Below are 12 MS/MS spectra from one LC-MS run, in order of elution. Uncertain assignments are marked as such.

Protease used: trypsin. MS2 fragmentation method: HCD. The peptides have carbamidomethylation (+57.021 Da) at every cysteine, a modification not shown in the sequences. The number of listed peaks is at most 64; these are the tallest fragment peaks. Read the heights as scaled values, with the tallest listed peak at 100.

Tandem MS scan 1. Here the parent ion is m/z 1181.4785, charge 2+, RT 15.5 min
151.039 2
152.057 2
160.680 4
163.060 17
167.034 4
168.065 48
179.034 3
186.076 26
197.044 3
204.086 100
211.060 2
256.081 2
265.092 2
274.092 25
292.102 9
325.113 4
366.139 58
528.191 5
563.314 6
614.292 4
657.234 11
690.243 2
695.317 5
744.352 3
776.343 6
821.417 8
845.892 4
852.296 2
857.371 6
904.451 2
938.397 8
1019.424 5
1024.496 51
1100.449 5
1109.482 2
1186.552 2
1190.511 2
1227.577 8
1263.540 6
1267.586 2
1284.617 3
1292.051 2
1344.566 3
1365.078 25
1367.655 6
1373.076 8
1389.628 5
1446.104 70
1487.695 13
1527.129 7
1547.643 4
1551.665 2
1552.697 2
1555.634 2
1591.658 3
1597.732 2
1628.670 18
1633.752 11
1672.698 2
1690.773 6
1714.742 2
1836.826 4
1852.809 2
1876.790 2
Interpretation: no confident match

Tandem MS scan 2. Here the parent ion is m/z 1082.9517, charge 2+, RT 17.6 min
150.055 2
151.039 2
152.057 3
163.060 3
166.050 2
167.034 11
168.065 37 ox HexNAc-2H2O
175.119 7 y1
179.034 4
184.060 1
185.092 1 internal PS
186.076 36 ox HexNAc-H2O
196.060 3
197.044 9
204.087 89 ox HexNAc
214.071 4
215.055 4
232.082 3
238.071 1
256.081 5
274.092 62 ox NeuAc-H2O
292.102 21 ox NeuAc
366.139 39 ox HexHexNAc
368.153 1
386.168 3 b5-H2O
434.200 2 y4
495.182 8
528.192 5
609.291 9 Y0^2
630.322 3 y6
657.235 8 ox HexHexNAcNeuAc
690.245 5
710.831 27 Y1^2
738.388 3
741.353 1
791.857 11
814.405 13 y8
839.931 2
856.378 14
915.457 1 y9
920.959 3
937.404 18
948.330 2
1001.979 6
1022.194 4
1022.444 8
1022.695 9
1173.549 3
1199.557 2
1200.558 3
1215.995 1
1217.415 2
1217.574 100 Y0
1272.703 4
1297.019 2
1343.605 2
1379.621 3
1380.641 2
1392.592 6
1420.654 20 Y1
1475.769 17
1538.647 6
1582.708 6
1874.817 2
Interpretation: GSGTTPSPVSGDR with O-linked sugar of composition HexNAc1Hex1NeuAc2 (+947.323 Da); the site is not settled - good

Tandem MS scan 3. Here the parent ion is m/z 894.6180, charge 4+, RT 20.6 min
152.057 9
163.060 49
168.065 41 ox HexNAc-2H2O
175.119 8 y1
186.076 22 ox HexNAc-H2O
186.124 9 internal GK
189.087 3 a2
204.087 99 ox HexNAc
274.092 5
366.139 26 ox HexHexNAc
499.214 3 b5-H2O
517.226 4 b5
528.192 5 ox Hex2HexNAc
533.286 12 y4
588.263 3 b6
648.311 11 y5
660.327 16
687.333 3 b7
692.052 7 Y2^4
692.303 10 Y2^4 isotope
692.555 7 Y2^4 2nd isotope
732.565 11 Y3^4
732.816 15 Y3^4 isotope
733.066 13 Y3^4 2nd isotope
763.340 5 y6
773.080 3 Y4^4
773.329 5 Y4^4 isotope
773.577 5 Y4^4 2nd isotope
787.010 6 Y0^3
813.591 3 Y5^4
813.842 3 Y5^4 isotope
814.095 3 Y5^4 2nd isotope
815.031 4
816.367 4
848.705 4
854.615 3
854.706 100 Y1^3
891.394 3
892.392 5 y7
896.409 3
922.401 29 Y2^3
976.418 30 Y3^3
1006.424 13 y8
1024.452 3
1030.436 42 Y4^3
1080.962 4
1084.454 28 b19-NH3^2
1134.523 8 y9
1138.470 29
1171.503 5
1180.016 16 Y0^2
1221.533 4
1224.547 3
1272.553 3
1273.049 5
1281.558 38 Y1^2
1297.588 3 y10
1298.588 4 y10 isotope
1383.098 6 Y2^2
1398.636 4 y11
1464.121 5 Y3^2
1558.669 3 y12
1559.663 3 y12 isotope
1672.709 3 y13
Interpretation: DTGKDAVNCTYKNEDDCVVR with an N-glycan of about 1216 Da, composition not settled - good

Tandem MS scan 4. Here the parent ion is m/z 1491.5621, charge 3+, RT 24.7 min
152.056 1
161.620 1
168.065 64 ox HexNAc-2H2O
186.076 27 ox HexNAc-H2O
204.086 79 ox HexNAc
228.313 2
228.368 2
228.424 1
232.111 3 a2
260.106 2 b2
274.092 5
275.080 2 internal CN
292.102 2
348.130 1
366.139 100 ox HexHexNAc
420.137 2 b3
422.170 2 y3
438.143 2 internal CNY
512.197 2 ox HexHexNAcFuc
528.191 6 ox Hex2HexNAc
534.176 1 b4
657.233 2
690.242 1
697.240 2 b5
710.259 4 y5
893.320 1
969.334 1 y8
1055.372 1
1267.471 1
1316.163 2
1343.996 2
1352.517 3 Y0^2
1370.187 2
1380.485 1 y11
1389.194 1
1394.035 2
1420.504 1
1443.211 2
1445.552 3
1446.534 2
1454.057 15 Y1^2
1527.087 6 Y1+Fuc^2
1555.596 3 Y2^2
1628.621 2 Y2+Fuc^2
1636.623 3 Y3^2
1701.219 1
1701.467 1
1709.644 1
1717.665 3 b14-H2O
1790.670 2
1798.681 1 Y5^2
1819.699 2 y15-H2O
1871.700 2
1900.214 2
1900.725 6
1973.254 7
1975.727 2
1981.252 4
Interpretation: CVCNYLGTVQEHCNGSDCQCDK plus an N-glycan near 1769 Da; its composition is open - good

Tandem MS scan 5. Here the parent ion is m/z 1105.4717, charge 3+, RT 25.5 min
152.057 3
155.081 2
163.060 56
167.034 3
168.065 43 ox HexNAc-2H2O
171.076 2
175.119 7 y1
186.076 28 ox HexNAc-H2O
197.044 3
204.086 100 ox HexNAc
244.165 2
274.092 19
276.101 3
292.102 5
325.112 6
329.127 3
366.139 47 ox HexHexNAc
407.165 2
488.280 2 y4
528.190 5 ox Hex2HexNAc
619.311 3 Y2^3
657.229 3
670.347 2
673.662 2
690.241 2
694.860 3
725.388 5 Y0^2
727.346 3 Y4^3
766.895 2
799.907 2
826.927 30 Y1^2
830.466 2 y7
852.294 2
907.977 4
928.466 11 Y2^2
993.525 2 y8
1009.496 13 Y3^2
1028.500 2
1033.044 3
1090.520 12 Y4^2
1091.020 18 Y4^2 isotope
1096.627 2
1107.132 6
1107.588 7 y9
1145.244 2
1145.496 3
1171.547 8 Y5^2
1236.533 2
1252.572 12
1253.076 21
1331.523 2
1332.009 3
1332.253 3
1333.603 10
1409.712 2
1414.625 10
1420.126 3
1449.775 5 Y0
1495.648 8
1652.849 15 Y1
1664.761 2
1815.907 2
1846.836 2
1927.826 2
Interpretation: KDVNYTQIVVDR plus an N-glycan near 1865 Da; its composition is open - good

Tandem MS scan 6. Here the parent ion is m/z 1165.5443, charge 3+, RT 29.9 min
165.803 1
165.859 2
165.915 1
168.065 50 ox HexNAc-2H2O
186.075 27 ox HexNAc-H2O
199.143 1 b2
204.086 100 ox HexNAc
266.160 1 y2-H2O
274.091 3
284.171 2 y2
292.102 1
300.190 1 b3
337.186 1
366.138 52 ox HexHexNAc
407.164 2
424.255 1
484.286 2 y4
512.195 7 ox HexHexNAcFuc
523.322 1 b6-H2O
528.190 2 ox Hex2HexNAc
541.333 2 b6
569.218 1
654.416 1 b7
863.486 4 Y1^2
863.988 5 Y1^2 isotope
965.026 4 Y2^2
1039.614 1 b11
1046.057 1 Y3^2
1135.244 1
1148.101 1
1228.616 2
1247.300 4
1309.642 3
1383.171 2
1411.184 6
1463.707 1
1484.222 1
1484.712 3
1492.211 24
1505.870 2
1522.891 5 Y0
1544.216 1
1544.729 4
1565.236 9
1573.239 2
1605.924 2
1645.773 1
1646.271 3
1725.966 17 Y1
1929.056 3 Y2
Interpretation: VVTVAALGTNISIHK, glycosylated (about 1972 Da of glycan, composition uncertain) - good

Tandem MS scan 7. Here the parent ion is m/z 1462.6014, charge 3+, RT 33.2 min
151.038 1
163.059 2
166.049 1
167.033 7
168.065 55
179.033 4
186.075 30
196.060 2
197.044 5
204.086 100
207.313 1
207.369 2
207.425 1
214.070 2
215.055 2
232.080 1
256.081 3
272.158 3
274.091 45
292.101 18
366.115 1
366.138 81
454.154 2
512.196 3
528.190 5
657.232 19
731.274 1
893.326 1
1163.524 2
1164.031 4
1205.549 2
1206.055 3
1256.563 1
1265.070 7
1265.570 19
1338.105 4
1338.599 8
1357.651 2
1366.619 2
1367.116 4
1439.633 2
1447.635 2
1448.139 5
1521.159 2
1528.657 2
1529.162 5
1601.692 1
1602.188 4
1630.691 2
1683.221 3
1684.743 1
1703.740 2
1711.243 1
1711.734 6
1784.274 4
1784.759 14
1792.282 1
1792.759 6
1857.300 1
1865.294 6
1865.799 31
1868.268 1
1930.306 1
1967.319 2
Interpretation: unassigned

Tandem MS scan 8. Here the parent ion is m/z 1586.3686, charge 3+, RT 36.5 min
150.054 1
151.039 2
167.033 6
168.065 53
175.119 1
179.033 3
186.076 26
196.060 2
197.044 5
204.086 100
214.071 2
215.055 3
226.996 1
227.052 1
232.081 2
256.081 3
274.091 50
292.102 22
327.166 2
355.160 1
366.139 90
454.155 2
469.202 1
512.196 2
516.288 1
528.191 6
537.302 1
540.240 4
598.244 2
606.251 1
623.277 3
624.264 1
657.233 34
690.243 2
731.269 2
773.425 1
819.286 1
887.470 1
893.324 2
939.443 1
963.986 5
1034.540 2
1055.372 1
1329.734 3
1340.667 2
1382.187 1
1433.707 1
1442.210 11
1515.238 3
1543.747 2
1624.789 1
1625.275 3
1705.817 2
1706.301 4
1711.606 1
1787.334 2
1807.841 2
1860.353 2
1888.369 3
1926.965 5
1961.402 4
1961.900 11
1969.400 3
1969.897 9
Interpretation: none found

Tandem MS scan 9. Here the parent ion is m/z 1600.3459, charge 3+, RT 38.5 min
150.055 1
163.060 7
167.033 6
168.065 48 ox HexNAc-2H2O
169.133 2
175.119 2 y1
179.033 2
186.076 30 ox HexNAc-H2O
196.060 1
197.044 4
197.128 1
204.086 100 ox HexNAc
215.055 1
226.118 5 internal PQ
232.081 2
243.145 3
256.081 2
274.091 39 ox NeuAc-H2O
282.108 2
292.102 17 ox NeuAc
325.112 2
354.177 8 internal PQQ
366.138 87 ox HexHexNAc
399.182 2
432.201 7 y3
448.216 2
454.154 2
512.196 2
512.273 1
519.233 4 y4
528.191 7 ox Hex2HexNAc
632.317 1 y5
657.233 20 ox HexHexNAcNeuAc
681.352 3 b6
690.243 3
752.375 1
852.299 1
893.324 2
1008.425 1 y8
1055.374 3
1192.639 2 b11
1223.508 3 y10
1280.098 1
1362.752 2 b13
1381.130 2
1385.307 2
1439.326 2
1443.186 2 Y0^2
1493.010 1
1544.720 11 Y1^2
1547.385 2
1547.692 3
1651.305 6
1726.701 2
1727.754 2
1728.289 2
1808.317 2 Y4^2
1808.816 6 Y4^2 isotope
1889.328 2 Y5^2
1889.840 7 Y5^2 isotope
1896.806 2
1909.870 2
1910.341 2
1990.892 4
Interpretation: VDIPQQPMGIIAVANDTNSCELSPCR carrying about 1914 Da of N-glycan of unsettled composition - good

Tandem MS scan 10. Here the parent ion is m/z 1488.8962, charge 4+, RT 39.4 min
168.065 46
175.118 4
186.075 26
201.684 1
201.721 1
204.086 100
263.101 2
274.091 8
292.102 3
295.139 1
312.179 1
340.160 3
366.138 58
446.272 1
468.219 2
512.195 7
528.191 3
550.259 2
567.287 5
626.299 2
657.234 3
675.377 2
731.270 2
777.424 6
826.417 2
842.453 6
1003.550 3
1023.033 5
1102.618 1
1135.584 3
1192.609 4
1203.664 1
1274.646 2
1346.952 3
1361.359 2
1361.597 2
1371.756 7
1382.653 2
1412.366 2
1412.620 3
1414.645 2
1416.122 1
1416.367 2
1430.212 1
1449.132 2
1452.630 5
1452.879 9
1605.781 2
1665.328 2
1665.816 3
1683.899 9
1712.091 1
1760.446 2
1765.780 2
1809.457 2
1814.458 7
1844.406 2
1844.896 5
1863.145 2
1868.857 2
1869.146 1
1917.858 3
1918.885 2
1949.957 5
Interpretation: none found

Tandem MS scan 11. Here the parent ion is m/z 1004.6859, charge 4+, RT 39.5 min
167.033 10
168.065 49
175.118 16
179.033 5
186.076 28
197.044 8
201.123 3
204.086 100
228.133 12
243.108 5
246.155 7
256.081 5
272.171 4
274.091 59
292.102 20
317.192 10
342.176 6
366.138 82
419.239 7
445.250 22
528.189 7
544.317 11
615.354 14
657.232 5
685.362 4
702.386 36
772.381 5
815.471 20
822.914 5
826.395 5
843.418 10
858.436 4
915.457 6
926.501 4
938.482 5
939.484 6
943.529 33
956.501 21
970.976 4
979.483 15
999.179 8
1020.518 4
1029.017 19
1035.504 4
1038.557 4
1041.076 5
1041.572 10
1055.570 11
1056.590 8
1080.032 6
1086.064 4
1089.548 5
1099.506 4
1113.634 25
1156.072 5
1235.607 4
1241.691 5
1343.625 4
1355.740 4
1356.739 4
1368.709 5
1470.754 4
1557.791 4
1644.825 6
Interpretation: not identified

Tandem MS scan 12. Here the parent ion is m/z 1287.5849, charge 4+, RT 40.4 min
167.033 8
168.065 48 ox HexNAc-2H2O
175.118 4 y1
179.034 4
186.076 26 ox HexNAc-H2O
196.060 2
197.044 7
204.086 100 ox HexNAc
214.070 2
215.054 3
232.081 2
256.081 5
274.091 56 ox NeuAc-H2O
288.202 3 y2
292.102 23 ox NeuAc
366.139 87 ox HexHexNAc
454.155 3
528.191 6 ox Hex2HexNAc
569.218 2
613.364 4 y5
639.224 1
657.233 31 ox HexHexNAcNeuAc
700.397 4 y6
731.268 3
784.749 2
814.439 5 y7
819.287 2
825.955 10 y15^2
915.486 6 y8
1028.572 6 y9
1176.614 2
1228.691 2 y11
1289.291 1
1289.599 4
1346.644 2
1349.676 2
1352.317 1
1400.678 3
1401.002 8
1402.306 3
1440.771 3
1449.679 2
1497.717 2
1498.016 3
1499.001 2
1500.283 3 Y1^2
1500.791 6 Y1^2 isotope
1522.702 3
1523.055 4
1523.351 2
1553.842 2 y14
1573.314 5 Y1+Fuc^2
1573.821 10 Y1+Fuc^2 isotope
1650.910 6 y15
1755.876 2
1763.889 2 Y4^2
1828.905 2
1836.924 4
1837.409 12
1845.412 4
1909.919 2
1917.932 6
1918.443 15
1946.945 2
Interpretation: RSN(+2350.83)YTPITNVPPEVTVLTNSPVELR - good